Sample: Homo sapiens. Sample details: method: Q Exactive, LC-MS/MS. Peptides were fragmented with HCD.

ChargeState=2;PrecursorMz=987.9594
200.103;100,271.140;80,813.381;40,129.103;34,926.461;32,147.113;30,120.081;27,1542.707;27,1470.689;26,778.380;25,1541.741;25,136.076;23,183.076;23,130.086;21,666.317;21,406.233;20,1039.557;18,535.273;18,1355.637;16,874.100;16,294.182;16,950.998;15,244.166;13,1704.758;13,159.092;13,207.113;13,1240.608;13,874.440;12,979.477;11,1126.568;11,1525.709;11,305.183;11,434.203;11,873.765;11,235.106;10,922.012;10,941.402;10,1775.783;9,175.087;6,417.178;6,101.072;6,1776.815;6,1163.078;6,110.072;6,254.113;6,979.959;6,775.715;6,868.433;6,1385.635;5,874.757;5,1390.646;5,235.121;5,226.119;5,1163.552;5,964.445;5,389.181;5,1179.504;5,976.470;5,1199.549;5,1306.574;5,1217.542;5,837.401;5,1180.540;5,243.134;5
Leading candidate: AQAYADDNSLLFMETSAK (near certain)
Calculated mass: 1973.9041 Da; Matched intensity: 68%; Cleavages seen: 15 of 17; Measured neutral mass: 1973.904 Da
Peaks accounted for: [(101.072, "imm. Q"), (120.081, "imm. F"), (129.103, "y1-18"), (130.086, "y1-17"), (136.076, "imm. Y"), (147.113, "y1"), (183.076, "b2-17"), (200.103, "b2"), (207.113, "int(AY-28)"), (235.106, "int(AY)"), (254.113, "b3-17"), (271.140, "b3"), (305.183, "y3"), (406.233, "y4"), (417.178, "b4-17"), (434.203, "b4"), (535.273, "y5"), (666.317, "y6"), (813.381, "y7"), (926.461, "y8"), (1039.557, "y9"), (1126.568, "y10"), (1240.608, "y11"), (1355.637, "y12"), (1470.689, "y13"), (1541.741, "y14"), (1704.758, "y15"), (1775.783, "y16")]